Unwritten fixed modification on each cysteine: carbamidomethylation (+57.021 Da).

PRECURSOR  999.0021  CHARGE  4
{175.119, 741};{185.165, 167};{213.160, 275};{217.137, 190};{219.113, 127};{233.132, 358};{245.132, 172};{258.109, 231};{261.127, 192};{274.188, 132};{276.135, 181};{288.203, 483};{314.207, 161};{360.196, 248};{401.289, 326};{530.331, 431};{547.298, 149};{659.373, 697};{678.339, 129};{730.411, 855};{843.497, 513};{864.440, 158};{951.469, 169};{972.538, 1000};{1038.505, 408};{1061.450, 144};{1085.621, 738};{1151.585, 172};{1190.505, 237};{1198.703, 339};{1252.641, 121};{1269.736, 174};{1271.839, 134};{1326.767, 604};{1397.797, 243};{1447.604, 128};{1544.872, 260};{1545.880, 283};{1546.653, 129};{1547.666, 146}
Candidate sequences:
- M[+15.9949]IVM[+15.9949]ASHMQEQEVGDGTNFVLVFAGALLELAEELLR (tentative)
- M[+15.9949]IVMASHM[+15.9949]QEQEVGDGTNFVLVFAGALLELAEELLR (tentative)
Species: Homo sapiens; Observed mass: 3991.979 Da
What each peak is, assuming the first: 175.119: y1+, 185.165: internal IV-CO, 213.160: internal IV, 219.113: internal FA, 233.132: a2+, 258.109: internal QE, 261.127: b2+, 276.135: internal FAG, 288.203: y2+, 360.196: b3+, 401.289: y3+, 530.331: y4+, 659.373: y5+, 730.411: y6+, 843.497: y7+, 972.538: y8+, 1061.450: b9+, 1085.621: y9+, 1190.505: b10+, 1198.703: y10+, 1269.736: y11+, 1326.767: y12+, 1397.797: y13+, 1447.604: b12+, 1544.872: y14+, 1545.880: y14+ 13C

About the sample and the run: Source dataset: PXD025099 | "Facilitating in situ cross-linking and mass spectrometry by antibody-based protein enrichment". The sample was obtained from Homo sapiens. Sample details: treatment: no cross-linker; extract: anti-CCT antibody immunoprecipitation. Digestion of the proteins employed trypsin. Mass spectrometer: Q Exactive HF. Fragmentation method: HCD.